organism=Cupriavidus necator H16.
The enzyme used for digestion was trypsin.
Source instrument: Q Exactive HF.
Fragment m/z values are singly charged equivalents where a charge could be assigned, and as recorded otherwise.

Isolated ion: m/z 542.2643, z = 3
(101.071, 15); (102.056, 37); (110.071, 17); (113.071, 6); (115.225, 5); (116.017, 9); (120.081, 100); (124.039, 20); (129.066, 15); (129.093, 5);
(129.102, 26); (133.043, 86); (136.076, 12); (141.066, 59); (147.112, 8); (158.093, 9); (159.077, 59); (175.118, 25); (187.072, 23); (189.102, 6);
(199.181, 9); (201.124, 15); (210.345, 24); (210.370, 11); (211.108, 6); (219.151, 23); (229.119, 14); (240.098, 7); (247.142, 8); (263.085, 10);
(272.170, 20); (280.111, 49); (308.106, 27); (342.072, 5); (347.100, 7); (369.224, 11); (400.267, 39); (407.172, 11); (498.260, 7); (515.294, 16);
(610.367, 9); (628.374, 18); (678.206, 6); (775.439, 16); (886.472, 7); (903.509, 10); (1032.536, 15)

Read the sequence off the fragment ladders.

Neutral precursor mass: 1623.771 Da, from m/z 542.2643 at charge 3+.

From the C-terminus, the y series, with water plus one proton (19.018) as its origin:
y1 175.118: +156.100 = R
y2 272.170: +97.052 = P
y3 400.267: +128.097 = K
y4 515.294: +115.027 = D
y5 628.374: +113.080 = L/I
y6 775.439: +147.065 = F
y7 903.509: +128.070 = Q
y8 1032.536: +129.027 = E
Spacing between the final y ion and MH+: 592.24 = a gap that this step does not resolve

Starting from a proton (1.007), the b series reads from the N-terminus:
b? 187.072: +186.065 = possibly W, or A + D, or E + G
b? 347.100: +160.028 = C(+57.02)

Between the cleavages of b 347.100 and y 1032.536, by the precursor mass: 246.15 = possibly F + V

These singly charged ions give only part of the sequence: {186.065}C[Carbamidomethyl]{246.15}EQFLDKPR. L = Leu or Ile.

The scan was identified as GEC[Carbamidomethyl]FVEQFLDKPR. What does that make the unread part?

186.065: GE, 186.064 by calculation
246.15: FV, 246.137 by calculation
Total: 1623.772 Da calculated, 1623.771 Da from the precursor.

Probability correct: 99%
Fragment matches:
imm F: 120.08
imm C(cam): 133.04
a2: 159.08
internal C[Carbamidomethyl]F-CO: 280.11
y3: 400.27
imm E: 102.06
internal C[Carbamidomethyl]F: 308.11
y1: 175.12
b2: 187.07
y2: 272.17
y5: 628.37
y6: 775.44
y4: 515.29
internal VE-CO: 201.12
y8: 1032.54
imm Q: 101.07
internal VE: 229.12
internal C[Carbamidomethyl]FV: 407.17
y7: 903.51
y5-H2O: 610.37
y1-NH3: 158.09
internal FV: 247.14
b3: 347.10
y4-NH3: 498.26
y7-NH3: 886.47
internal VE-H2O: 211.11